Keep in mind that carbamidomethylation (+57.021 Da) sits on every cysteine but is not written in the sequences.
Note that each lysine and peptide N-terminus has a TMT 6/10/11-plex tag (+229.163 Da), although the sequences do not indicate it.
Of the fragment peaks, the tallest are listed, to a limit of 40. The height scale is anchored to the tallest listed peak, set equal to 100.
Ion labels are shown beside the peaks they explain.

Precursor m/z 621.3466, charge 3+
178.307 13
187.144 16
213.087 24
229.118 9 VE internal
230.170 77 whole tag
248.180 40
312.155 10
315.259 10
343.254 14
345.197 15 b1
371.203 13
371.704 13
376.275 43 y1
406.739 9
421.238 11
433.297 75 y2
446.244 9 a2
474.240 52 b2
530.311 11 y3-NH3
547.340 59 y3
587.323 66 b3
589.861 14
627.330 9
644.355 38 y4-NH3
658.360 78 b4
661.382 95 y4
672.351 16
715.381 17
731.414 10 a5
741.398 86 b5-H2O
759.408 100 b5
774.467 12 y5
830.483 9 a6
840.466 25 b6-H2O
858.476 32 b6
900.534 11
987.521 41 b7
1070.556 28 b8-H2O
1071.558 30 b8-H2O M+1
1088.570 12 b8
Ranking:
- DEIATVETINNGK, confident
Modified residues: only the fixed ones; Formula: C74[13C]8H138N18[15N]2O28; Monoisotopic mass: 1861.0199 Da; Mass error: -1.0 ppm; Intensity explained: 81%; Backbone bonds with an ion: 12 of 12; Source protein: 4-trimethylaminobutyraldehyde dehydrogenase (Aldh9a1, Q9JLJ2); Organism: Mus musculus; Measured neutral mass: 1861.018 Da; Residues the ladder does not order: none

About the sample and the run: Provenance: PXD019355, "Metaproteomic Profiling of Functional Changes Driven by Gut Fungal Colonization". Biological source: Mus musculus. Experimental condition: material: jejunal tissue. Digestion was done with trypsin. Instrument: Orbitrap Fusion Lumos; fragmentation: HCD.